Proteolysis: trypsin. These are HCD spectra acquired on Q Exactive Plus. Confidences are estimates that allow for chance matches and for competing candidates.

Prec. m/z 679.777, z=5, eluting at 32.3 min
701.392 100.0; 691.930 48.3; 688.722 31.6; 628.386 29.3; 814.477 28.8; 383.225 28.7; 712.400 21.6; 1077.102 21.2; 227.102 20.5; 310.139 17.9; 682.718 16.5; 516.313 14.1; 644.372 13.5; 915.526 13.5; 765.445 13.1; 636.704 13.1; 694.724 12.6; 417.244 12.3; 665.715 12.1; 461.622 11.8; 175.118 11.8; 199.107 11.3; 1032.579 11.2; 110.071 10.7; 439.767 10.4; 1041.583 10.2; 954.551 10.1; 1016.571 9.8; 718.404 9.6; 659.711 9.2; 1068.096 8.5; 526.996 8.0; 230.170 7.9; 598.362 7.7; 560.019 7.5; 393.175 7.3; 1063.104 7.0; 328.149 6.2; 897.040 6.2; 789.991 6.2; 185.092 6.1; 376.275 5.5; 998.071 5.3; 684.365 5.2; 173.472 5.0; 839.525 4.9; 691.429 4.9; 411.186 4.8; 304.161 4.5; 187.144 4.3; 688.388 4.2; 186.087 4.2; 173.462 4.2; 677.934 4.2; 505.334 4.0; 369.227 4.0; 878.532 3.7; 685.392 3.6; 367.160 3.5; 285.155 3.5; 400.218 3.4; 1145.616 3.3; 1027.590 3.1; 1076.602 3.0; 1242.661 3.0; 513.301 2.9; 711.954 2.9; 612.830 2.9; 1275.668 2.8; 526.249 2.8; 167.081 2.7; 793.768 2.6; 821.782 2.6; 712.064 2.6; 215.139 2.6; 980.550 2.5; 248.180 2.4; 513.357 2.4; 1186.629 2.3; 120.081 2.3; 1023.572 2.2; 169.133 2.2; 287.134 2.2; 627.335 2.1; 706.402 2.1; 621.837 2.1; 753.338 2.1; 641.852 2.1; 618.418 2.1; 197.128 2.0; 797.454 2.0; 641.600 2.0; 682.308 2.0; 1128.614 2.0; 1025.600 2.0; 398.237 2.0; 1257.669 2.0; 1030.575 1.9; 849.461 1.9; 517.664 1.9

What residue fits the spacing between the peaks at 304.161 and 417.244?
A gap of 113.083 fits leucine or isoleucine (L/I), residue mass 113.084.

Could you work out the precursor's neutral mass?
Take the m/z, subtract 1.00728, multiply what remains by 5, and you get 3393.849 Da.

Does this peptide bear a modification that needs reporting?
Yes, it carries a TMT 6/10/11-plex tag on the N-terminus and a TMT 6/10/11-plex tag on K8.

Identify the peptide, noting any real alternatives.
- (+229.16)-GLLDHIFK(+229.16)PVVDDSSAPETTLGQVLER, 0.99

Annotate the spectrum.
110.071 = immonium H, 120.081 = immonium F, 169.133 = internal-PV-CO, 175.118 = y1, 186.087 = internal-GQ, 187.144 = internal-TL-CO, 197.128 = internal-PV, 199.107 = internal-PE-CO, 215.139 = internal-TL, 227.102 = internal-PE, 230.170 = whole tag, 285.155 = internal-GQV, 287.134 = y2-NH3, 304.161 = y2, 310.139 = internal-PET-H2O, 328.149 = internal-PET, 383.225 = b5²⁺, 398.237 = internal-LGQV, 400.218 = y3-NH3, 417.244 = y3, 439.767 = b6²⁺, 461.622 = b8³⁺, 505.334 = internal-FK(+229.16), 513.301 = b7²⁺, 513.357 = b3, 516.313 = y4, 526.249 = internal-PVVDD, 526.996 = b10³⁺, 560.019 = b11³⁺, 598.362 = b12³⁺, 612.830 = y11-H2O²⁺, 618.418 = internal-IFK(+229.16), 621.837 = y11²⁺, 628.386 = b4, 636.704 = b13³⁺, 644.372 = y5, 665.715 = b14³⁺, 684.365 = y6-NH3, 691.930 = b8²⁺, 694.724 = b15³⁺, 701.392 = y6, 718.404 = b16³⁺, 765.445 = b5, 789.991 = b10²⁺, 793.768 = b18³⁺, 797.454 = y7-NH3, 814.477 = y7, 839.525 = b11²⁺, 878.532 = b6, 897.040 = b12²⁺, 915.526 = y8, 954.551 = b13²⁺, 998.071 = b14²⁺, 1016.571 = y9, 1025.600 = b7, 1032.579 = b15-H2O²⁺, 1041.583 = b15²⁺, 1068.096 = b16-H2O²⁺, 1077.102 = b16²⁺, 1145.616 = y10, 1242.661 = y11

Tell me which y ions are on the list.
y1, y2, y3, y4, y5, y6, y7, y8, y9, y10 and y11.

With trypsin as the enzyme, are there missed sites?
None.